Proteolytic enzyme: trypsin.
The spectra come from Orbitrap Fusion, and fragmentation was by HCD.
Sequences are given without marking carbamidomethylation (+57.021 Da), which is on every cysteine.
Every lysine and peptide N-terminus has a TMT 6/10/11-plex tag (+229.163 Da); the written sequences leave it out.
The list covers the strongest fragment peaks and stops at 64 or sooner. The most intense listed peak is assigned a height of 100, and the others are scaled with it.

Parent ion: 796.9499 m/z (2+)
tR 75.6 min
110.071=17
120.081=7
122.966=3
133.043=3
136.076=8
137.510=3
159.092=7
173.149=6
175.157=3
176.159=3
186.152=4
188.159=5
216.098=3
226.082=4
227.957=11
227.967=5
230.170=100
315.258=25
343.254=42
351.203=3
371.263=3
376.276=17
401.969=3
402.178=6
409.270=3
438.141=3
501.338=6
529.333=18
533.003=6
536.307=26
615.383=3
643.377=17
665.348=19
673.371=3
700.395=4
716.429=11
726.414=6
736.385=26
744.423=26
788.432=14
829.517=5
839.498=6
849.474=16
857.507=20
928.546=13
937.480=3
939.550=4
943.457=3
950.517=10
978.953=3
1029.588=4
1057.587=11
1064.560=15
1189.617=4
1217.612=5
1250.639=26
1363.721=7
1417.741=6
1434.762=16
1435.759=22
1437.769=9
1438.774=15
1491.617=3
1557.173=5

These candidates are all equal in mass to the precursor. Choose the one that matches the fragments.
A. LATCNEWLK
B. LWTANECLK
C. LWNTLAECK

The answer is C.

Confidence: 99%
Assignments:
| m/z | ion |
|---|---|
| 376.276 | y1 |
| 536.307 | y2 |
| 665.348 | y3 |
| 736.385 | y4 |
| 849.474 | y5 |
| 950.517 | y6 |
| 1064.560 | y7 |
| 1250.639 | y8 |
| 343.254 | b1 |
| 529.333 | b2 |
| 643.377 | b3 |
| 744.423 | b4 |
| 857.507 | b5 |
| 928.546 | b6 |
| 1057.587 | b7 |
| 1217.612 | b8 |
| 726.414 | b4-H2O |
| 839.498 | b5-H2O |
| 315.258 | a1 |
| 501.338 | a2 |
| 615.383 | a3 |
| 716.429 | a4 |
| 829.517 | a5 |
| 1029.588 | a7 |
| 1189.617 | a8 |
| 788.432 | parent-NH3 2+ |
| 216.098 | int NT |
| 402.178 | int WNT |
| 133.043 | Imm-C(cam) |
| 159.092 | Imm-W |
| 230.170 | intact tag |